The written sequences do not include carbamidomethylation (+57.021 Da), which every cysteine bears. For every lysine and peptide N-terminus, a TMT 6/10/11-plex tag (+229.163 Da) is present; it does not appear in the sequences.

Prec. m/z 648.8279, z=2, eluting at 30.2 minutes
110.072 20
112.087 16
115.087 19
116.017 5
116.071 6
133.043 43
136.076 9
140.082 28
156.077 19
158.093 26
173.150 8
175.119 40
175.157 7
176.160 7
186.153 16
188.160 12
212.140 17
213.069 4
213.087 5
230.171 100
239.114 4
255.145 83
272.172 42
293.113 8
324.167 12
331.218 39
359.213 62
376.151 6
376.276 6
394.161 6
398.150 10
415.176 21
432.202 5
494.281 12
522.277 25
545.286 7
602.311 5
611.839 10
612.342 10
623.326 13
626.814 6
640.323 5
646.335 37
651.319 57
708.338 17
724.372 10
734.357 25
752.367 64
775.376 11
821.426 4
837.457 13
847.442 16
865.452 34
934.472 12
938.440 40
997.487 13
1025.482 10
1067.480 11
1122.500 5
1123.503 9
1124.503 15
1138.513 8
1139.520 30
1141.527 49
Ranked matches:
1. EYETLCPR, 0.99
Formula: C53[13C]4H90N13[15N]O18S; Theoretical neutral mass: 1295.6383 Da; Precursor mass error: +2.3 ppm; Share of listed intensity explained: 69%; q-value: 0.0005; Protein match: Fibrillin-2 (Fbn2, Q61555); Location: 1040-1047; Protein's organism: Mus musculus
What each peak is: {"112.087": "imm(R-17)", "133.043": "imm(C(cam))", "136.076": "imm(Y)", "158.093": "y1-17", "175.119": "y1", "230.171": "tag ion", "255.145": "y2-17", "272.172": "y2", "293.113": "internal YE", "331.218": "a1", "359.213": "b1", "376.151": "internal YET-18", "394.161": "internal YET", "415.176": "y3-17", "432.202": "y3", "494.281": "a2", "522.277": "b2", "545.286": "y4", "623.326": "a3", "646.335": "y5", "651.319": "b3", "724.372": "a4", "734.357": "b4-18", "752.367": "b4", "775.376": "y6", "837.457": "a5", "847.442": "b5-18", "865.452": "b5", "938.440": "y7", "997.487": "a6", "1025.482": "b6"}

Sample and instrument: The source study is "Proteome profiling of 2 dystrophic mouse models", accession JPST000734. Origin (species): Mus musculus. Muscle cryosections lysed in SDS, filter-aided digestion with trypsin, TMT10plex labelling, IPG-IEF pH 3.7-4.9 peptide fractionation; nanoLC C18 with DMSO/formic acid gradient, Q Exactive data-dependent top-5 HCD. Conditions of this sample: strain: C57BL/6 background; material: tibialis anterior muscle; health: mixed: healthy and Duchenne muscular dystrophy models; multiplexed genotypes: wild type, mdx, mdx52 (3 mice each); fraction: IEF fraction 47. Proteolysis: trypsin. Fragmentation: HCD; instrument: Q Exactive.